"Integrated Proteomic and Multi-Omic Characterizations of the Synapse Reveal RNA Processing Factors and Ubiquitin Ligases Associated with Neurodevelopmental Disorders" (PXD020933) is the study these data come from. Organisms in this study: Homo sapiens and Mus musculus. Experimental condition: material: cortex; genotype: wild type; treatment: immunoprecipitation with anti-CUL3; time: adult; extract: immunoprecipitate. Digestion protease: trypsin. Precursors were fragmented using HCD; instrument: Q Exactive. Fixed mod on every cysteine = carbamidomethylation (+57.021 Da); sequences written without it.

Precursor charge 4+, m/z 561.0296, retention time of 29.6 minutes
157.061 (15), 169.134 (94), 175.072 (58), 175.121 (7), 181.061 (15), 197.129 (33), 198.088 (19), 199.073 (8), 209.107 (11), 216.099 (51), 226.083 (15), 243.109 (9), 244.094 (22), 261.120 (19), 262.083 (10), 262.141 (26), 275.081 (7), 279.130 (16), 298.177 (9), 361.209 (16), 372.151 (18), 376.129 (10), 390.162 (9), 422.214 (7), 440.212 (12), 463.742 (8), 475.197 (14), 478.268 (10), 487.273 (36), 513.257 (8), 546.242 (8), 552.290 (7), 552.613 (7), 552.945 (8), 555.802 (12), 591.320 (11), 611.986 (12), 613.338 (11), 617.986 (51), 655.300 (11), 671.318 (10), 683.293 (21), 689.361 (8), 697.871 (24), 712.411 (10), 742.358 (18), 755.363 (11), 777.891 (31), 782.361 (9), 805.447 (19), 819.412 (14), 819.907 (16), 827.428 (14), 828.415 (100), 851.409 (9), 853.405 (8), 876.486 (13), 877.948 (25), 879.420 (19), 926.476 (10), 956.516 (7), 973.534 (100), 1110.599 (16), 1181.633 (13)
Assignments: y2 +DK (262.141) | y3 +V (361.209) | y7 (805.447) | y8 +A (876.486) | y9 +P (973.534) | y9²⁺ (487.273) | y10 +H (1110.599) | y10²⁺ (555.802) | y11 +A (1181.633) | y11²⁺ (591.320) | y13²⁺ +NV (697.871) | y14²⁺ +C (777.891) | y15²⁺ +T (828.415) | y15³⁺ (552.613) | y16²⁺ +V (877.948) | y17²⁺ +P (926.476) | y17³⁺ (617.986) | b2 +SS (175.072) | b4 +SQ (390.162) | y9-NH3 (956.516) | y9-H2O²⁺ (478.268) | y13-NH3²⁺ (689.361) | y15-H2O²⁺ (819.412) | y15-NH3²⁺ (819.907) | b2-H2O (157.061) | b3-H2O (244.094) | b4-H2O (372.151) | internal PV-CO (169.134) | internal PV (197.129) | internal SQ-H2O (198.088) | internal SQ (216.099) | internal CN (275.081) | internal PVT (298.177) | internal TCN (376.129) | internal NVAH (422.214) | internal VTCN (475.197) | internal PVTCNV (671.318) | y15³⁺ M+1 (552.945)
Peptide matches: {"SSSQPVTCNVAHPATNTKVDK": "99%"}
Mods: only the fixed ones; Elemental formula: C92H153N29O34S; Precursor error: +1.7 ppm; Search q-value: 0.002; Precursor neutral mass: 2240.089 Da